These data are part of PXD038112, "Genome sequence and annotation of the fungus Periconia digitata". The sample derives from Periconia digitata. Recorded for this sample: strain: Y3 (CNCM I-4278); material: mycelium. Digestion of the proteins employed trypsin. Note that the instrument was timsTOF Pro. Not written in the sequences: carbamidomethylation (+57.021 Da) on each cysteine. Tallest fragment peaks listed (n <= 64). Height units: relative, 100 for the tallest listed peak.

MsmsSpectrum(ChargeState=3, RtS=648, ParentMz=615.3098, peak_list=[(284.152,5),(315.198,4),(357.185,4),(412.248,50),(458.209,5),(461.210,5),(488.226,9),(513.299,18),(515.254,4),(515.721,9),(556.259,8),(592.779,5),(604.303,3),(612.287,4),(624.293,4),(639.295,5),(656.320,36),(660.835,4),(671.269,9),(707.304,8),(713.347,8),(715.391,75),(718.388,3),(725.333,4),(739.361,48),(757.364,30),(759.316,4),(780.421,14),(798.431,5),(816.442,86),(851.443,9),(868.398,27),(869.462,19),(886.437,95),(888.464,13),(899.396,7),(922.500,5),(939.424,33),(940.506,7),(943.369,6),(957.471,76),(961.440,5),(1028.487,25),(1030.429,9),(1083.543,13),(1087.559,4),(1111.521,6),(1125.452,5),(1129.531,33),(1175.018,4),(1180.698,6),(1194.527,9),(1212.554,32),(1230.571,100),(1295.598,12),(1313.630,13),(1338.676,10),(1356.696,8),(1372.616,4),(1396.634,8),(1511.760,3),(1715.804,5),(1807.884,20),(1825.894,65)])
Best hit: KEETPATEAATTTTPPAK
Probability correct: 99%
Could also be: -
Mods: none
Elemental formula: C78H130N20O31
Precursor mass error: -7.3 ppm
Explained intensity: 59%
Cleavages seen: 10 of 17
Protein match: PH domain-containing protein (PDIGIT_LOCUS1095, A0A9W4U303)
Protein's organism: Periconia digitata
Precursor neutral mass: 1842.908 Da
Assignments:
- 315.198: y(3)
- 412.248: y(4)
- 513.299: y(5)
- 715.391: y(7)
- 816.442: y(8)
- 1087.559: y(11)
- 1356.696: y(14)
- 1715.804: y(17)
- 488.226: b(4)
- 656.320: b(6)
- 757.364: b(7)
- 1028.487: b(10)
- 1129.531: b(11)
- 1230.571: b(12)
- 798.431: y(8)-H2O
- 869.462: y(9)-H2O
- 940.506: y(10)-H2O
- 1338.676: y(14)-H2O
- 639.295: b(6)-NH3
- 739.361: b(7)-H2O
- 868.398: b(8)-H2O
- 939.424: b(9)-H2O
- 1111.521: b(11)-H2O
- 556.259: b(11)-H2O²⁺
- 1212.554: b(12)-H2O
- 1313.630: b(13)-H2O